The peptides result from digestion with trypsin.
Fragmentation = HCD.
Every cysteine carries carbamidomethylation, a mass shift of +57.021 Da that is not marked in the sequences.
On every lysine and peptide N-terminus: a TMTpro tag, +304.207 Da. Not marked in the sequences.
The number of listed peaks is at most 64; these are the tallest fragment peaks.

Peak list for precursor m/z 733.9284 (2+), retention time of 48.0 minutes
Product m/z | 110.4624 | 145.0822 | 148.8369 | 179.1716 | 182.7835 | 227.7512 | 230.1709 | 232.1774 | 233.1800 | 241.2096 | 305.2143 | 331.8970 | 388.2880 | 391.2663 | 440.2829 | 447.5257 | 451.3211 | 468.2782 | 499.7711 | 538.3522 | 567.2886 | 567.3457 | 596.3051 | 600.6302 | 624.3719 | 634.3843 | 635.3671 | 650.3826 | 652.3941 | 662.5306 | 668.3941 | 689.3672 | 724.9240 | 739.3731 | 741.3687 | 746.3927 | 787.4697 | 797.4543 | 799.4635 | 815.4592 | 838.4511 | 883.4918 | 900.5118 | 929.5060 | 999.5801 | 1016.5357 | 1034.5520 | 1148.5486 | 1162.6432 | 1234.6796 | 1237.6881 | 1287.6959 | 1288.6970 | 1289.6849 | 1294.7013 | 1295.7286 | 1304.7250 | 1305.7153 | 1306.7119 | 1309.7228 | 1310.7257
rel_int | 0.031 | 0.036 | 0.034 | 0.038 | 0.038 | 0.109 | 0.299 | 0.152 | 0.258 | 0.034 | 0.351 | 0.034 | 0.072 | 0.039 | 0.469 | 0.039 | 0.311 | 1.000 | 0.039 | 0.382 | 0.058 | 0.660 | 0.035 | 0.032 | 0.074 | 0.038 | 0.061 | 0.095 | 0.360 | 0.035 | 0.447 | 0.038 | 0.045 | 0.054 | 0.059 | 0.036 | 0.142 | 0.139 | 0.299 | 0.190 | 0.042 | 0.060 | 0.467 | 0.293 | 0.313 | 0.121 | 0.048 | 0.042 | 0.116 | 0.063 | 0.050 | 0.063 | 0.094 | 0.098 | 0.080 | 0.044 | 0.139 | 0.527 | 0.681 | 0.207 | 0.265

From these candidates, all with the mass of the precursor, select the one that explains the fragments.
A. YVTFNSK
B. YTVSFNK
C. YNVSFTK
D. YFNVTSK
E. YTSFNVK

The answer is YVTFNSK, option A. Totals of matched b and y ions: 12 for A, 6 for B, 4 for C, 6 for D and 4 for E.

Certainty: secure
Assigned peaks: [(451.3211, "y1"), (538.3522, "y2"), (652.3941, "y3"), (799.4635, "y4"), (900.5118, "y5"), (999.5801, "y6"), (468.2782, "b1"), (567.3457, "b2"), (668.3941, "b3"), (815.4592, "b4"), (929.5060, "b5"), (1016.5357, "b6"), (634.3843, "y3-H2O"), (635.3671, "y3-NH3"), (883.4918, "y5-NH3"), (650.3826, "b3-H2O"), (797.4543, "b4-H2O"), (440.2829, "a1"), (787.4697, "a4"), (724.9240, "parent-H2O++"), (305.2143, "whole tag")]